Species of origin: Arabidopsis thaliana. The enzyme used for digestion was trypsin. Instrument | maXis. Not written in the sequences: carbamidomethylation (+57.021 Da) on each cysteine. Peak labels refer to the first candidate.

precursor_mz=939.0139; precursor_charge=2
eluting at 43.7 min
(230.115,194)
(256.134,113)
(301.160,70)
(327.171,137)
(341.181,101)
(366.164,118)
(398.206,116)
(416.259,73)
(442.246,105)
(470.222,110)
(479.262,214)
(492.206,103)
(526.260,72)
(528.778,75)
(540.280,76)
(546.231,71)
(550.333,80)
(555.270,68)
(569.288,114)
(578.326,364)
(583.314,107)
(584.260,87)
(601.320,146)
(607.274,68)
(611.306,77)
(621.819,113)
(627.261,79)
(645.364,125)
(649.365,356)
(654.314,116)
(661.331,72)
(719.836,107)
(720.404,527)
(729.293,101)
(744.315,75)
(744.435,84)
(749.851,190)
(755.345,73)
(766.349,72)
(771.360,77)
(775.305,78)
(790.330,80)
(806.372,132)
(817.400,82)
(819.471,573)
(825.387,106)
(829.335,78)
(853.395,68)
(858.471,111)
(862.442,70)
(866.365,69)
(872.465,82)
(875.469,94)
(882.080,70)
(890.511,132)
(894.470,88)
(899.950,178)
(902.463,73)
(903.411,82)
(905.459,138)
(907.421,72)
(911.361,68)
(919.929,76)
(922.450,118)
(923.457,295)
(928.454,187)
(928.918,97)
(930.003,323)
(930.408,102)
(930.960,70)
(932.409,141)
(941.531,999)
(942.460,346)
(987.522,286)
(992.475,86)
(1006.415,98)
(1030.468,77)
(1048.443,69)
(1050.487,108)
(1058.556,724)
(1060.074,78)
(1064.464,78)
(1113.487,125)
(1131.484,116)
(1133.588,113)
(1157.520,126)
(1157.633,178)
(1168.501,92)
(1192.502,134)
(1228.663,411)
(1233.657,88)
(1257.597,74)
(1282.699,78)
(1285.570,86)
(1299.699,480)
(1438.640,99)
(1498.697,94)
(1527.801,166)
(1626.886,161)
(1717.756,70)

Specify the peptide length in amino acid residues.
Residue count: 19.

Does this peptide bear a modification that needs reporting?
No, none to report.

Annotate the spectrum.
y(4) 416.259, y(7) +GTA 645.364, y(8) +V 744.435, y(9) +N 858.471, y(10) +E 987.522, y(11) +A 1058.556, y(12) +V 1157.633, y(13) +A 1228.663, y(14) +A 1299.699, y(16) +EV 1527.801, y(17) +V 1626.886, b(4) 479.262, b(5) +V 578.326, b(6) +A 649.365, b(7) +A 720.404, b(8) +V 819.471, b(9) +A 890.511, b(11) +EN 1133.588, y(14)-NH3 1282.699, a(5) 550.333, precursor-H2O 2+ 930.003, internal GTA 230.115

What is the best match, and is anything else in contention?
LHVEVAAVAENVGTAGALR (secure, 99%)

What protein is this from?
Translation initiation factor eIF2B subunit gamma (At5g19485, Q1G3F7), residues 77 to 95; it is shared, with other genes numbering 2.

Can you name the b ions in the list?
b4, b5, b6, b7, b8, b9 and b11.

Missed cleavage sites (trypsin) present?
No site was missed.